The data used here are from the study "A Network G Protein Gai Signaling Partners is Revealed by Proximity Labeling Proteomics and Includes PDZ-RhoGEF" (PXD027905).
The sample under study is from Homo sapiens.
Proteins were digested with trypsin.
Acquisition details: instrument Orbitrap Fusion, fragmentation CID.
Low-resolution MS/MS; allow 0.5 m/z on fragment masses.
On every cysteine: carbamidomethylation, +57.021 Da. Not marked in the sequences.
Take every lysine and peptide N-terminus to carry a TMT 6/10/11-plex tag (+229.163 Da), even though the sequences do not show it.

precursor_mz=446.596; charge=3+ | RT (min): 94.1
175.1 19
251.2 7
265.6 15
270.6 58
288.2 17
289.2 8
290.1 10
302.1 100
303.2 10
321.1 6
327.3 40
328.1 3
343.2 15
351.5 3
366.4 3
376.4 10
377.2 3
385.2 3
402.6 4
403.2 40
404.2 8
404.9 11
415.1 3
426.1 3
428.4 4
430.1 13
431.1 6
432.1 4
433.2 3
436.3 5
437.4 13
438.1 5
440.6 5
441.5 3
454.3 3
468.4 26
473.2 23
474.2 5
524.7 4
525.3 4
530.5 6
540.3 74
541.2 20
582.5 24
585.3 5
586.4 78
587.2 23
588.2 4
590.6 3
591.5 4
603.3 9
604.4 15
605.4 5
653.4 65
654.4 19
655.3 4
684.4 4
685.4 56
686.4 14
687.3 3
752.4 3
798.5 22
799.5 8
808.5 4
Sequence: ENLVLHLDR
Est. probability: 0.99
Alternatives: nothing close
Mods: only the fixed ones | Chemical formula: C56[13C]4H101N16[15N]O17 | Theoretical neutral mass: 1336.7666 Da | Explained intensity: 65% | Protein: Signal-induced proliferation-associated 1-like protein 1 (SIPA1L1, O43166) | Position in protein: 468-476 | Species: Homo sapiens | Order taken from the database: E1-N2
Annotation: 175.1 y1 | 270.6 y4++ | 290.1 y2 | 327.3 y5++ | 343.2 b4++ | 385.2 y3-H2O | 403.2 y3 | 404.2 y3 M+1 | 468.4 b6++ | 473.2 b2 | 474.2 b2 M+1 | 540.3 y4 | 541.2 y4 M+1 | 582.5 b8++ | 586.4 b3 | 587.2 b3 M+1 | 653.4 y5 | 654.4 y5 M+1 | 685.4 b4 | 686.4 b4 M+1 | 752.4 y6 | 798.5 b5 | 799.5 b5 M+1